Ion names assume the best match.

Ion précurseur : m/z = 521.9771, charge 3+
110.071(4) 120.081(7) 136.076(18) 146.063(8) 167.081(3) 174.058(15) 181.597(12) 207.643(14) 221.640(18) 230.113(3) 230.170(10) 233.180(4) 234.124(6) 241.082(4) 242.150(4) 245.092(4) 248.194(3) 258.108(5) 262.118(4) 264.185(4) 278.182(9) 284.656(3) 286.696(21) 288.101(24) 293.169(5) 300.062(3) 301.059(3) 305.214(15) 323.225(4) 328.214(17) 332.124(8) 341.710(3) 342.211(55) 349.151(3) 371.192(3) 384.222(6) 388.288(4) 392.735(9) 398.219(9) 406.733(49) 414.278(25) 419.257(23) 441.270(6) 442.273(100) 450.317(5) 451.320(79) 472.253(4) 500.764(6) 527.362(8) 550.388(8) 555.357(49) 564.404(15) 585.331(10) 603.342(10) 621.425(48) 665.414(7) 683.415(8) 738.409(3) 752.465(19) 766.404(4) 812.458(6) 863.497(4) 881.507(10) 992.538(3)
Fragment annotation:
451.320  y1 +K[TMTpro]
564.404  y2 +L
621.425  y3 +G
752.465  y4 +M
881.507  y5 +E
442.273  b1 +[TMTpro]-H
221.640  b1^2+
555.357  b2 +L
278.182  b2^2+
683.415  b3 +Q
342.211  b3^2+
812.458  b4 +E
406.733  b4^2+
472.253  b5^2+ +M
500.764  b6^2+ +G
863.497  y5-H2O
992.538  y6-NH3
398.219  b4-NH3^2+
414.278  a1
527.362  a2
230.113  int QE-CO
242.150  int LQ
258.108  int QE
371.192  int LQE
110.071  imm. H
305.214  intact tag
Peptide call: [TMTpro]-HLQEMGLK[TMTpro]
Assignment confidence: 0.99
Modified residues: a TMTpro tag on the N-terminus and a TMTpro tag on K8
Formula: C57[13C]14H120N14[15N]4O18S
Calculated monoisotopic mass: 1562.9100 Da
Error: -0.3 ppm
Bond coverage: 7 of 7
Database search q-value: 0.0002
From protein: Alanine--glyoxylate aminotransferase (Agxt, O35423)
Location: 323-330
Organism: Mus musculus
Observed mass: 1562.909 Da
Residues whose order the peaks leave open: none

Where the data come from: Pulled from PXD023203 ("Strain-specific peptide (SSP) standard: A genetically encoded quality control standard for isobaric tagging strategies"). In terms of species, the sample is from Mus musculus. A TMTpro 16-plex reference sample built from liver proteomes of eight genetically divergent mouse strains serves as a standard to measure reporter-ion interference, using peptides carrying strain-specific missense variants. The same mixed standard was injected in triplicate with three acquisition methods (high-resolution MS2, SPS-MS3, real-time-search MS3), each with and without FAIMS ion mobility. Sample details: material: liver; mixed channels: liver from 8 mouse strains (129S1/SvImJ, A/J, C57BL/6J, CAST/EiJ, NOD/ShiLtJ, NZO/HlLtJ, PWK/PhJ, WSB/EiJ). Peptides were generated by digestion with trypsin. The instrument in this experiment was Orbitrap Eclipse; ions were fragmented by HCD.